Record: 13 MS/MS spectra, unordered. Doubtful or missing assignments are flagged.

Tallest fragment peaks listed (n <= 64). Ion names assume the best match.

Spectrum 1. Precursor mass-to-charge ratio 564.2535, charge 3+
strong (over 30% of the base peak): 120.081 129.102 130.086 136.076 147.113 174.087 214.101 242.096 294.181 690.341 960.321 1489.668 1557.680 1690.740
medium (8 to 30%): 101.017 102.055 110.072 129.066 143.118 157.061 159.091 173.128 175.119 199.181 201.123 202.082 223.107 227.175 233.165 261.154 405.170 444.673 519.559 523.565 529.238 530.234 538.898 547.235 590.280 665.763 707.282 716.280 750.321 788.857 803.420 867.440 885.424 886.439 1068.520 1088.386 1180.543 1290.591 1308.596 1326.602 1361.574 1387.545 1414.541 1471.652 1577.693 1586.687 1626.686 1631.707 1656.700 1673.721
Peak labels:
m/z 147.113: y1 +K
m/z 1068.520: y9
m/z 1326.602: y11 +EE
m/z 1489.668: y12 +Y
m/z 788.857: y13^2 +S
m/z 202.082: b2 +NS
m/z 960.321: b8
m/z 1088.386: b9 +Q
m/z 129.102: y1-18
m/z 130.086: y1-17
m/z 1180.543: y10-17
m/z 590.280: y10-18^2
m/z 1308.596: y11-18
m/z 1471.652: y12-18
m/z 1414.541: b12-17
m/z 174.087: a2
m/z 1690.740: p
m/z 102.055: imm. E
m/z 136.076: imm. Y
Putative IDs: {"NSYEEALDQLETLK and a calcium ion in place of two protons (+37.947 Da), position not fixed by the fragments": 0.45, "NSYEEALDQLETIK with a calcium ion in place of two protons (+37.947 Da) (unlocalised)": 0.45}
Leucine and isoleucine cannot be told apart here.

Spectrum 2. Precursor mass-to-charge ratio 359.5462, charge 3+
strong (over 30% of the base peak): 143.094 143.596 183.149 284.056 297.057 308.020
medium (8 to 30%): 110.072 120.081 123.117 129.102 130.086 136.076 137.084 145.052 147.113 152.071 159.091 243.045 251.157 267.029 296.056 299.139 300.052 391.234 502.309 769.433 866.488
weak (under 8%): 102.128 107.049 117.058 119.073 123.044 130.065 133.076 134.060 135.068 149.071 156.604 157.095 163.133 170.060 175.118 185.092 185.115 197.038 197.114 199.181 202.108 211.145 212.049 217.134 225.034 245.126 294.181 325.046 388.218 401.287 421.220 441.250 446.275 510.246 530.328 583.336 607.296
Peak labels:
m/z 147.113: y1 +K
m/z 446.275: y3 +WI
m/z 583.336: y4 +H
m/z 769.433: y6 +SV
m/z 866.488: y7 +P
m/z 211.145: b2 +PI
m/z 129.102: y1-18
m/z 130.086: y1-17
m/z 183.149: a2
m/z 110.072: imm. H
m/z 159.091: imm. W
Putative IDs: {"PIPSVHWIK": 0.70}

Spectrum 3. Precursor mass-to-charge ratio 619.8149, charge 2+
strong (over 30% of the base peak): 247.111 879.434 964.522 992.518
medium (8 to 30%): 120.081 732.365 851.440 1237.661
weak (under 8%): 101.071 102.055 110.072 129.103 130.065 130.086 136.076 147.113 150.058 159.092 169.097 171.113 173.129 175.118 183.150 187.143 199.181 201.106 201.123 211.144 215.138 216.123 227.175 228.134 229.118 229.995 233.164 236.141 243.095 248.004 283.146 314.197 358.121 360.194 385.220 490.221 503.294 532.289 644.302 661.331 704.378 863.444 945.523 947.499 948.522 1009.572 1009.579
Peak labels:
m/z 150.058: y1 +M
m/z 247.111: y2 +P
m/z 360.194: y3 +L
m/z 385.220: b3 +RID
m/z 532.289: b4 +F
m/z 661.331: b5 +E
m/z 732.365: b6 +A
m/z 879.434: b7 +F
m/z 992.518: b8 +L
m/z 644.302: b5-17
m/z 851.440: a7
m/z 964.522: a8
m/z 183.150: internal LP-28
m/z 201.123: internal ID-28
m/z 211.144: internal LP
m/z 229.118: internal ID
m/z 102.055: imm. E
m/z 120.081: imm. F
Putative IDs: {"RIDFEAFLPM": 0.99}

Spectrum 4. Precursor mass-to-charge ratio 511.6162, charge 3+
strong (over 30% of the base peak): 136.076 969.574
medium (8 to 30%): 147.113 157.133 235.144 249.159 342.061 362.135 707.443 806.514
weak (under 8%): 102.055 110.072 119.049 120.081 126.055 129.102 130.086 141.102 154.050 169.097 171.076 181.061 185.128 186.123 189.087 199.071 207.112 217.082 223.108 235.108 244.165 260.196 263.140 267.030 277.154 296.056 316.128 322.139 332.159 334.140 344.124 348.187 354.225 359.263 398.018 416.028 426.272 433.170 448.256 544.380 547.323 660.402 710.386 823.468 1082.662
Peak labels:
m/z 147.113: y1 +K
m/z 260.196: y2 +L
m/z 359.263: y3 +V
m/z 544.380: y4 +K[+57.0215]
m/z 707.443: y5 +Y
m/z 354.225: y5^2
m/z 806.514: y6 +V
m/z 969.574: y7 +Y
m/z 1082.662: y8 +I
m/z 217.082: b2 +ES
m/z 129.102: y1-18
m/z 130.086: y1-17
m/z 199.071: b2-18
m/z 362.135: b3-18
m/z 433.170: b4-18
m/z 102.055: a1
m/z 189.087: a2
m/z 157.133: internal AI-28
m/z 185.128: internal AI
m/z 207.112: internal YA-28
m/z 235.108: internal YA
m/z 235.144: internal YV-28
m/z 249.159: internal IY-28
m/z 263.140: internal YV
m/z 277.154: internal IY
m/z 322.139: internal SYA
m/z 448.256: internal VYK[+57.0215]
m/z 547.323: internal VYK[+57.0215]V
m/z 136.076: imm. Y
Putative IDs: {"ESYAIYVYK[+57.0215]VLK": 0.90}

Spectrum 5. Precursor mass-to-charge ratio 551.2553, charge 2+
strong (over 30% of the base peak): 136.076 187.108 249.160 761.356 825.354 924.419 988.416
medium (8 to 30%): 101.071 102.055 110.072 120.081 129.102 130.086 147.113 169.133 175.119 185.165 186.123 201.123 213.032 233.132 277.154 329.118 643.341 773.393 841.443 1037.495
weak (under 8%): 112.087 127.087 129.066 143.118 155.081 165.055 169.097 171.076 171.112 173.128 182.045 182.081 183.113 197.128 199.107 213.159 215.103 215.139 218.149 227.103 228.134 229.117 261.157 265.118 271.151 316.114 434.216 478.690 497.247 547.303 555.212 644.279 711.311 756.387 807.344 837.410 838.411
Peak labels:
m/z 182.081: y1 +Y
m/z 329.118: y2 +M[+15.9949]
m/z 555.212: y4 +PE
m/z 711.311: y5 +R
m/z 825.354: y6 +N
m/z 988.416: y7 +Y
m/z 277.154: b2 +IY
m/z 547.303: b4 +NR
m/z 773.393: b6 +PE
m/z 265.118: y2-64
m/z 761.356: y6-64
m/z 807.344: y6-18
m/z 924.419: y7-64
m/z 249.160: a2
m/z 199.107: internal PE-28
m/z 227.103: internal PE
m/z 271.151: internal NR
m/z 434.216: internal YNR
m/z 497.247: internal NRPE
m/z 102.055: imm. E
m/z 112.087: imm. R-17
m/z 136.076: imm. Y
Putative IDs: {"IYNRPEM[+15.9949]Y": 0.99}

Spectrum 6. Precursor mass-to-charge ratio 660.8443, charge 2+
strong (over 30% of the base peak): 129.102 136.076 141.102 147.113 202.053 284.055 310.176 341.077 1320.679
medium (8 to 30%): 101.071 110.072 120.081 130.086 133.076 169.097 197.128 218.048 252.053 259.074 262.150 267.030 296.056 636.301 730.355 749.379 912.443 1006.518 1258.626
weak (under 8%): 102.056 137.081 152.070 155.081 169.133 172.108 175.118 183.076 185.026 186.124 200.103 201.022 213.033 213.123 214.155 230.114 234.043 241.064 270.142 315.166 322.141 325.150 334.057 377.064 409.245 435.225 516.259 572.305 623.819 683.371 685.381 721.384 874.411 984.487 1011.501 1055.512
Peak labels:
m/z 147.113: y1 +K
m/z 310.176: y2 +Y
m/z 409.245: y3 +V
m/z 572.305: y4 +Y
m/z 685.381: y5 +I
m/z 1006.518: y8 +SYA
m/z 315.166: b2 +K[+57.0215]E
m/z 636.301: b5 +SYA
m/z 749.379: b6 +I
m/z 912.443: b7 +Y
m/z 1011.501: b8 +V
m/z 129.102: y1-18
m/z 130.086: y1-17
m/z 721.384: a6
m/z 1320.679: p
m/z 322.141: internal SYA
m/z 435.225: internal SYAI
m/z 102.056: imm. E
m/z 136.076: imm. Y
Putative IDs: {"K[+57.0215]ESYAIYVYK": 0.75}

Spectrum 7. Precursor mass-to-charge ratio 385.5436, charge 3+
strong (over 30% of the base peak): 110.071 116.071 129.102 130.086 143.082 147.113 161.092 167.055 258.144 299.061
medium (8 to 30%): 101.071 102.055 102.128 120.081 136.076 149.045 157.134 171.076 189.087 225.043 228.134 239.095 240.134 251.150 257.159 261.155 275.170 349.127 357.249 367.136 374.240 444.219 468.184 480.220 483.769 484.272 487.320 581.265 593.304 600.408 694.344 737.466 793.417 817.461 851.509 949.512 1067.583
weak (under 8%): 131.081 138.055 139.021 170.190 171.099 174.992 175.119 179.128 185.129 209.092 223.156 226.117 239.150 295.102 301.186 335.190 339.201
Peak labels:
m/z 147.113: y1 +K
m/z 275.170: y2 +Q
m/z 374.240: y3 +V
m/z 487.320: y4 +I
m/z 600.408: y5 +I
m/z 737.466: y6 +H
m/z 851.509: y7 +N
m/z 483.769: y8^2 +D
m/z 1067.583: y9 +T
m/z 189.087: b2 +ST
m/z 129.102: y1-18
m/z 130.086: y1-17
m/z 257.159: y2-18
m/z 258.144: y2-17
m/z 949.512: y8-17
m/z 171.076: b2-18
m/z 161.092: a2
m/z 367.136: internal DNH
m/z 468.184: internal TDNH
m/z 480.220: internal DNHI
m/z 101.071: imm. Q
m/z 110.071: imm. H
Putative IDs: {"STDNHIIVQK": 0.99}

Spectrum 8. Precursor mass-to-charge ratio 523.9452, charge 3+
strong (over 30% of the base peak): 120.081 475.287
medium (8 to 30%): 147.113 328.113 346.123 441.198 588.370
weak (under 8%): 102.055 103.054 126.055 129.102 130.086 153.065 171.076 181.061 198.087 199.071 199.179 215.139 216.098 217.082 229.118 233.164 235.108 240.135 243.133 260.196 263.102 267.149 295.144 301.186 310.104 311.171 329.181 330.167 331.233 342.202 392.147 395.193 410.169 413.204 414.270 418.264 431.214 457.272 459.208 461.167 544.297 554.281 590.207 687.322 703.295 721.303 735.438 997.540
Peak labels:
m/z 147.113: y1 +K
m/z 260.196: y2 +L
m/z 331.233: y3 +A
m/z 418.264: y4 +S
m/z 475.287: y5 +G
m/z 588.370: y6 +L
m/z 735.438: y7 +F
m/z 997.540: y9 +DF
m/z 217.082: b2 +ES
m/z 346.123: b3 +E
m/z 459.208: b4 +I
m/z 687.322: b6 +ID
m/z 129.102: y1-18
m/z 130.086: y1-17
m/z 457.272: y5-18
m/z 199.071: b2-18
m/z 328.113: b3-18
m/z 441.198: b4-18
m/z 554.281: b5-18
m/z 102.055: a1
m/z 431.214: a4
m/z 198.087: internal GSA-18
m/z 215.139: internal EI-28
m/z 216.098: internal GSA
m/z 229.118: internal ID
m/z 235.108: internal DF-28
m/z 243.133: internal EI
m/z 263.102: internal DF
m/z 267.149: internal FF-28
m/z 295.144: internal FF
m/z 329.181: internal LGSA
m/z 330.167: internal SEI
m/z 342.202: internal IID
m/z 410.169: internal DFF
m/z 120.081: imm. F
Putative IDs: {"ESEIIDFFLGSALK selected as M+1": 0.99}

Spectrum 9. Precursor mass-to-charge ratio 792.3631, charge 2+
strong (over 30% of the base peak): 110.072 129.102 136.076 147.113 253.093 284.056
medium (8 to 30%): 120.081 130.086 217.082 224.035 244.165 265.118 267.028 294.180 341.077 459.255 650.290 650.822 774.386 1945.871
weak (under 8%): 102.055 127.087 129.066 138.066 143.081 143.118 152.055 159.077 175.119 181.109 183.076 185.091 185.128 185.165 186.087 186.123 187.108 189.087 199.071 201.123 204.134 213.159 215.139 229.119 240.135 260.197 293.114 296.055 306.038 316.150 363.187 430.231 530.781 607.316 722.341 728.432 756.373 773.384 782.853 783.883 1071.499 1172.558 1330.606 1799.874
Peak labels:
m/z 147.113: y1 +K
m/z 294.180: y2 +F
m/z 607.316: y6
m/z 722.341: y7 +D
m/z 1071.499: y10 +SYV
m/z 1172.558: y11 +T
m/z 1330.606: y13 +SA
m/z 253.093: b2 +HD
m/z 129.102: y1-18
m/z 130.086: y1-17
m/z 782.853: p-18^2
m/z 110.072: imm. H
m/z 120.081: imm. F
m/z 136.076: imm. Y
Putative IDs: {"HDSATSYVDAGNAFK selected as M+1": 0.99}

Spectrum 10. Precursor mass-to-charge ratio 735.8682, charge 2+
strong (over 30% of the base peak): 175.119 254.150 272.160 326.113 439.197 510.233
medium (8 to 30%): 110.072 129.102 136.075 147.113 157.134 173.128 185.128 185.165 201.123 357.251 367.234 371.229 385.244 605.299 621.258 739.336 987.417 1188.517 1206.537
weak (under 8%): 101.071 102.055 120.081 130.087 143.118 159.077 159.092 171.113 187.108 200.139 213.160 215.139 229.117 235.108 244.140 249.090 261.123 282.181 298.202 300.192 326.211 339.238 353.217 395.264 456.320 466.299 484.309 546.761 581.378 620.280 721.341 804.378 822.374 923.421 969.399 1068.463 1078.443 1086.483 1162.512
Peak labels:
m/z 175.119: y1 +R
m/z 326.113: y2 +C[+47.9847]
m/z 439.197: y3 +L
m/z 510.233: y4 +A
m/z 739.336: y6 +TQ
m/z 987.417: y8 +TM[+15.9949]
m/z 1086.483: y9 +V
m/z 185.128: b2 +LA
m/z 272.160: b3 +S
m/z 385.244: b4 +L
m/z 484.309: b5 +V
m/z 621.258: y5-17
m/z 822.374: y7-64
m/z 923.421: y8-64
m/z 254.150: b3-18
m/z 367.234: b4-18
m/z 466.299: b5-18
m/z 157.134: a2
m/z 357.251: a4
m/z 456.320: a5
m/z 159.077: internal AS
m/z 173.128: internal SL-28
m/z 185.165: internal LV-28
m/z 201.123: internal SL
m/z 213.160: internal LV
m/z 249.090: internal TM[+15.9949]
m/z 282.181: internal SLV-18
m/z 300.192: internal SLV
m/z 371.229: internal ASLV
m/z 101.071: imm. Q
Putative IDs: {"LASLVTM[+15.9949]TQALC[+47.9847]R": 0.90}

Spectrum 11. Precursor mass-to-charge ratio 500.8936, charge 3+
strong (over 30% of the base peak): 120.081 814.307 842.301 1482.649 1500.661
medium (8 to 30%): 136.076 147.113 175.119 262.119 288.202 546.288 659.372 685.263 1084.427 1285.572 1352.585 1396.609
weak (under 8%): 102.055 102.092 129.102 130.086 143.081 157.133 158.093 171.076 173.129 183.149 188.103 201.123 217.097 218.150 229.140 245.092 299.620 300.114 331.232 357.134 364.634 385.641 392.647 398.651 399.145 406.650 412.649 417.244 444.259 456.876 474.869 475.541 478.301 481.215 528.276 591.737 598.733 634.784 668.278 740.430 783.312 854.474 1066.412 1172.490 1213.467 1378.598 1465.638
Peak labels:
m/z 175.119: y1 +R
m/z 288.202: y2 +L
m/z 417.244: y3 +E
m/z 546.288: y4 +E
m/z 659.372: y5 +I
m/z 1172.490: y9
m/z 1285.572: y10 +L
m/z 842.301: b7
m/z 1084.427: b9 +IE
m/z 1213.467: b10 +E
m/z 158.093: y1-17
m/z 528.276: y4-18
m/z 1066.412: b9-18
m/z 188.103: a2
m/z 814.307: a7
m/z 1500.661: p
m/z 102.055: imm. E
Putative IDs: {"NTLMQSEIEELR plus a calcium ion in place of two protons (+37.947 Da), site not determined": 0.90}

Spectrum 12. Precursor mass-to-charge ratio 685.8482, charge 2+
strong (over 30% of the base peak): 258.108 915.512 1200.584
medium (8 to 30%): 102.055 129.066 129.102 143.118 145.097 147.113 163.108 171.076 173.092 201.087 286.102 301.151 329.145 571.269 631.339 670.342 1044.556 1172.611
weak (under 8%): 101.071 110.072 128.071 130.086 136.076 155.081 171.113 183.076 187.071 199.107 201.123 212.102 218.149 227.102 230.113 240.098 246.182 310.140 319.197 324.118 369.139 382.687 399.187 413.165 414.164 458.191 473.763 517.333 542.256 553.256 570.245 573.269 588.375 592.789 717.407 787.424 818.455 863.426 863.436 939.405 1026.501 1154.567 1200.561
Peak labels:
m/z 147.113: y1 +K
m/z 246.182: y2 +V
m/z 631.339: y7
m/z 787.424: y9 +GV
m/z 1200.584: y13
m/z 171.113: b2 +GI
m/z 129.102: y1-18
m/z 130.086: y1-17
m/z 143.118: a2
m/z 240.098: internal SGP[+15.9949]-18
m/z 258.108: internal SGP[+15.9949]
m/z 286.102: internal P[+15.9949]GD
m/z 301.151: internal GVSG
m/z 329.145: internal SGP[+15.9949]A
m/z 399.187: internal IP[+15.9949]GD
m/z 414.164: internal P[+15.9949]GDQ
m/z 101.071: imm. Q
Putative IDs: {"GIP[+15.9949]GDQGVSGP[+15.9949]AGVK": 0.35}

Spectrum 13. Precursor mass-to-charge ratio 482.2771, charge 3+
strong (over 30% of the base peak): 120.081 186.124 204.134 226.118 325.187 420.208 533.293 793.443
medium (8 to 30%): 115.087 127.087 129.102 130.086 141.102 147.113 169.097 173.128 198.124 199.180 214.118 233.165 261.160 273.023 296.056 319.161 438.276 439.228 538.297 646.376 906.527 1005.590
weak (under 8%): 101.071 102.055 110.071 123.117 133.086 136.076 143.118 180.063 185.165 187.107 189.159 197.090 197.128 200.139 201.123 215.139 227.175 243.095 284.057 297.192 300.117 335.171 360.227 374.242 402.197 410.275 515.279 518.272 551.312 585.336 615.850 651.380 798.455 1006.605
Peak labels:
m/z 147.113: y1 +K
m/z 204.134: y2 +G
m/z 319.161: y3 +D
m/z 420.208: y4 +T
m/z 533.293: y5 +I
m/z 646.376: y6 +L
m/z 793.443: y7 +F
m/z 906.527: y8 +L
m/z 1005.590: y9 +V
m/z 214.118: b2 +NV
m/z 439.228: b4 +PQ
m/z 538.297: b5 +V
m/z 651.380: b6 +L
m/z 798.455: b7 +F
m/z 129.102: y1-18
m/z 130.086: y1-17
m/z 187.107: y2-17
m/z 402.197: y4-18
m/z 515.279: y5-18
m/z 197.090: b2-17
m/z 1006.605: b9-18
m/z 186.124: a2
m/z 197.128: internal VP
m/z 198.124: internal PQ-28
m/z 199.180: internal LI-28
m/z 215.139: internal IT
m/z 226.118: internal PQ
m/z 227.175: internal LI
m/z 233.165: internal LF-28
m/z 261.160: internal LF
m/z 325.187: internal VPQ
m/z 360.227: internal VLF
m/z 374.242: internal LFL
m/z 585.336: internal PQVLF
m/z 101.071: imm. Q
m/z 120.081: imm. F
Putative IDs: {"NVPQVLFLITDGK selected as M+1": 0.99}

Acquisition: Species: Danio rerio. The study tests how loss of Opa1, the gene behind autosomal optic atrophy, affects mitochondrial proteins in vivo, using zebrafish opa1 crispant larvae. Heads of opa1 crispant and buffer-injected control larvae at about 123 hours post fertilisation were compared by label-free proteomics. Proteins were cut into peptides with trypsin. The spectra were recorded on Q Exactive. Fragments with a clear isotope pattern were recalculated as singly charged ions.